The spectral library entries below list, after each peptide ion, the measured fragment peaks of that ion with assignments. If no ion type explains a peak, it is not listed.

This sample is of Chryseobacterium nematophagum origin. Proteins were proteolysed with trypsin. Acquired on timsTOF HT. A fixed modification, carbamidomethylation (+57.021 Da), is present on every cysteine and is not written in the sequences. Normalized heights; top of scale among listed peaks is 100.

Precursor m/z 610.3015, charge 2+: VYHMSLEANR
360.202, 5.6 y3+
382.189, 5.6 b3-H2O+
400.196, 30.9 b3+
531.238, 5.6 b4+
602.327, 7.8 y5+
618.276, 5.4 b5+
671.351, 3.9 y6-H2O+
689.357, 77.9 y6+
802.378, 6.9 y7-H2O+
820.401, 100.0 y7+
957.463, 66.0 y8+
1219.594, 64.7 precursor+
Chance of being right: 0.99

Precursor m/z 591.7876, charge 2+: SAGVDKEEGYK
367.198, 4.0 y3+
496.242, 3.4 y4+
548.271, 13.7 y10++
582.787, 3.4 precursor-H2O++
607.272, 5.5 y5-H2O+
625.289, 8.6 y5+
687.332, 5.9 b7+
753.383, 11.8 y6+
850.388, 3.2 y7-H2O+
868.410, 15.1 y7+
967.476, 8.3 y8+
1024.495, 37.3 y9+
1182.566, 100.0 precursor+
Chance of being right: 0.99

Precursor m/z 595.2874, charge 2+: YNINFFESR
261.085, 11.2 b2-NH3+
278.113, 21.8 b2+
391.198, 20.3 b3+
488.214, 7.9 b4-NH3+
538.262, 47.0 y4+
685.329, 74.8 y5+
781.364, 10.5 b6-H2O+
782.353, 8.8 b6-NH3+
799.376, 100.0 b6+
912.462, 61.2 y7+
928.410, 18.2 b7+
1026.505, 32.7 y8+
Chance of being right: 0.99

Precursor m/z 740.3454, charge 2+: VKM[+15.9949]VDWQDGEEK
462.220, 5.7 y4+
474.278, 2.1 b4+
577.246, 3.7 y5+
589.304, 3.7 b5+
626.764, 1.5 y10++
705.309, 2.5 y6+
731.824, 2.0 precursor-NH3++
891.384, 7.7 y7+
903.443, 1.0 b7+
1006.408, 6.2 y8+
1105.486, 6.6 y9+
1188.514, 6.8 y10-CH4SO+
1252.520, 8.1 y10+
1315.550, 1.0 b11-H2O+
1316.620, 6.5 y11-CH4SO+
1380.621, 10.7 y11+
1479.682, 100.0 precursor+
Chance of being right: 0.99

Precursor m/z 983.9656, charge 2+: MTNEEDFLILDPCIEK
476.181, 6.5 b4+
605.226, 18.8 b5+
646.324, 100.0 y5+
702.238, 12.2 b6-H2O+
720.252, 21.1 b6+
761.353, 45.6 y6+
850.295, 8.7 b7-NH3+
867.323, 29.1 b7+
874.432, 90.2 y7+
962.395, 14.0 b8-H2O+
980.407, 34.9 b8+
987.516, 65.3 y8+
1075.459, 9.1 b9-H2O+
1093.485, 20.5 b9+
1100.602, 39.1 y9+
1206.581, 6.8 b10+
1247.665, 11.7 y10+
1362.697, 17.4 y11+
Chance of being right: 0.99